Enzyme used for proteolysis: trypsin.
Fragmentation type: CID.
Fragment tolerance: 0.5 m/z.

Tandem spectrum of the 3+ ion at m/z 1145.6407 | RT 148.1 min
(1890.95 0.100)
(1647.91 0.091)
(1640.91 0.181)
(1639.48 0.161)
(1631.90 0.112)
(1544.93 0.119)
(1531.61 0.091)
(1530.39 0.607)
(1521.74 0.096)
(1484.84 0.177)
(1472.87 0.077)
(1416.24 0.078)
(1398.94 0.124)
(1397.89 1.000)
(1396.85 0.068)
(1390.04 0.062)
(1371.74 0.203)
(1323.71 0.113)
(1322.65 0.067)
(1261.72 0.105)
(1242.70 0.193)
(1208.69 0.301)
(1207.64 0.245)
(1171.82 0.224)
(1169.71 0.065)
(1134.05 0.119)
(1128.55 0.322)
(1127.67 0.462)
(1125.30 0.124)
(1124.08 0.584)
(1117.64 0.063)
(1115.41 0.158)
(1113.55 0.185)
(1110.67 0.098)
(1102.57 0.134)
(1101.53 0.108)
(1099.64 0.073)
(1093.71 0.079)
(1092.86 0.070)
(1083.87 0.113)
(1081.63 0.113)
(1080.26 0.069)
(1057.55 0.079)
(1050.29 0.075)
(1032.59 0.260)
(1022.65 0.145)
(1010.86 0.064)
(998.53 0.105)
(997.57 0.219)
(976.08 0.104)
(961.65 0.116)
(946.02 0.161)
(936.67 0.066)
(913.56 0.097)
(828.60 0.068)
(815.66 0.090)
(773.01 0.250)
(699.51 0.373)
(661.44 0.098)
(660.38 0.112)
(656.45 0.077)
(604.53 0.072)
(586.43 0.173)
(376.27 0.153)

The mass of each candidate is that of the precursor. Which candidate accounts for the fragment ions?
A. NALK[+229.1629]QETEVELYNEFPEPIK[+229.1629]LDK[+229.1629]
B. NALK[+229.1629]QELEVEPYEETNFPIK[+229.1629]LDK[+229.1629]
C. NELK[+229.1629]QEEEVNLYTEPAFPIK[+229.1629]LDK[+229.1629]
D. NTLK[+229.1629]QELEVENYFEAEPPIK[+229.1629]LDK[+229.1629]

A; NALK[+229.1629]QETEVELYNEFPEPIK[+229.1629]LDK[+229.1629].

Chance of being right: 0.99
Fragment assignments: 1397.89 y8 | 1530.39 b22²⁺ | 699.51 y8²⁺ | 1032.59 y13²⁺ | 773.01 y9²⁺ | 1171.82 y6 | 997.57 b7-NH3 | 1371.74 b10 | 1242.70 b9 | 1484.84 b11 | 586.43 y3-H2O or y6²⁺ | 946.02 b14²⁺ | 376.27 y1 | 1398.94 y8 13C | 1544.93 y9 | 961.65 y4 | 998.53 b7-NH3 13C | 1261.72 y17²⁺ | 976.08 y12²⁺ | 1890.95 b14 | 913.56 b6 | 1647.91 b12 | 815.66 b12-H2O²⁺ | 1416.24 b20²⁺ | 656.45 b4 | 1472.87 b21²⁺ | 604.53 y3